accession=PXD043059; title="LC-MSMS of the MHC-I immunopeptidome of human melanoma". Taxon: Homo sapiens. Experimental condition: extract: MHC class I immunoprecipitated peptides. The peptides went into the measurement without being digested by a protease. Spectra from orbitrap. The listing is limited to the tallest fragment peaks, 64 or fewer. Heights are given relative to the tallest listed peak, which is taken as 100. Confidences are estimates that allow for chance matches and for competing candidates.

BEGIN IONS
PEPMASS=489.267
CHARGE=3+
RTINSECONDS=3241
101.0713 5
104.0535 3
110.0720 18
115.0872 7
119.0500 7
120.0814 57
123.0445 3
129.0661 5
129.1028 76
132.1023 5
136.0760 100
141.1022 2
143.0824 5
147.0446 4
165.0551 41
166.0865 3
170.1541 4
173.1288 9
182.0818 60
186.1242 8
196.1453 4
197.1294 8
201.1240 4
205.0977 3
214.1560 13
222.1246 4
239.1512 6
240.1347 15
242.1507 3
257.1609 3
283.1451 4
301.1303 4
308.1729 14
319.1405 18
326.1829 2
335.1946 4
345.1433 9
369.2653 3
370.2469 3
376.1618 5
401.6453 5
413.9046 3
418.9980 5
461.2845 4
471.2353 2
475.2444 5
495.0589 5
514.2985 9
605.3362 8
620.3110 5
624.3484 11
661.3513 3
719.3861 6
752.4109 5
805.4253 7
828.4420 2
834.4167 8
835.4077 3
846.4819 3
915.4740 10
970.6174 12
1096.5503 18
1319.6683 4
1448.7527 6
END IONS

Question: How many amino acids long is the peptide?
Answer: 12 residues long.

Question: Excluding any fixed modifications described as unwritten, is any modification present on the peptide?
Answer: Nope.

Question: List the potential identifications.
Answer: KQISGFGKKFYY (very high, 99%)

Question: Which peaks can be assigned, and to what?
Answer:
m/z 182.0818: y1
m/z 345.1433: y2
m/z 620.3110: y4
m/z 805.4253: y6
m/z 1096.5503: y9
m/z 257.1609: b2
m/z 370.2469: b3
m/z 514.2985: b5
m/z 846.4819: b8
m/z 1319.6683: y11-H2O
m/z 239.1512: b2-H2O
m/z 240.1347: b2-NH3
m/z 173.1288: internal-IS-CO
m/z 186.1242: internal-GK
m/z 201.1240: internal-IS
m/z 205.0977: internal-GF
m/z 214.1560: internal-QI-CO
m/z 242.1507: internal-QI
m/z 461.2845: internal-FGKK
m/z 101.0713: immonium Q
m/z 120.0814: immonium F
m/z 136.0760: immonium Y

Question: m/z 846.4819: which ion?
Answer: The ion at m/z 846.4819 is b8, corresponding to the first 8 residues (KQISGFGK), charge 1+.